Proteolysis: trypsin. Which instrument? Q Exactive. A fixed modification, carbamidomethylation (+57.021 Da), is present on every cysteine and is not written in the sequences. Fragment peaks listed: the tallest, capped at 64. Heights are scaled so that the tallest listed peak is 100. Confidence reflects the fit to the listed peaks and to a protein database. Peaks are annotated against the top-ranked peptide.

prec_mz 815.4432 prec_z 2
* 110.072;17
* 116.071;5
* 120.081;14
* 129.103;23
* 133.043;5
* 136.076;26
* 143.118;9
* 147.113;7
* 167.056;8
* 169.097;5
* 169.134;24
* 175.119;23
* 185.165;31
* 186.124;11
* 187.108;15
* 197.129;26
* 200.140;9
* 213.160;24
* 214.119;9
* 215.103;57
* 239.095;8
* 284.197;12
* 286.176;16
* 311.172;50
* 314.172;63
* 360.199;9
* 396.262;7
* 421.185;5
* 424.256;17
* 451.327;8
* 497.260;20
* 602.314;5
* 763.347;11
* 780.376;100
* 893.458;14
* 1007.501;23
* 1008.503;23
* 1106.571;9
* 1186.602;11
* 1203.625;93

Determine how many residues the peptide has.
Residue count: 15.

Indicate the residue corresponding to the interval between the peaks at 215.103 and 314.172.
That is a gap of 99.069, so it matches valine (V) (residue mass 99.068).

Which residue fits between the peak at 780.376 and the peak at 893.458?
A gap of 113.082 fits leucine or isoleucine (L/I), residue mass 113.084.

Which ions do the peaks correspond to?
| m/z | ion |
|---|---|
| 780.376 | y7 |
| 1203.625 | y11 |
| 314.172 | b3 |
| 215.103 | b2 |
| 311.172 | internal-PVN |
| 185.165 | internal-VL-CO |
| 197.129 | internal-PV |
| 213.160 | internal-VL |
| 169.134 | internal-PV-CO |
| 175.119 | y1 |
| 1008.503 | y9 13C |
| 1007.501 | y9 |
| 497.260 | y4 |
| 110.072 | immonium H |
| 424.256 | internal-LPVN |
| 286.176 | a3 |
| 187.108 | a2 |
| 893.458 | y8 |
| 1186.602 | y11-NH3 |
| 763.347 | y7-NH3 |
| 186.124 | internal-VN-CO |
| 1106.571 | y10 |
| 214.119 | internal-VN |
| 360.199 | y3 |
| 602.314 | y11++ |
| 421.185 | internal-PGEH |

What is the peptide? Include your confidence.
- VDVLPVNLPGEHGQR	secure

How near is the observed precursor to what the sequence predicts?
The m/z should be 815.4390 in theory, so the error is +5.1 ppm.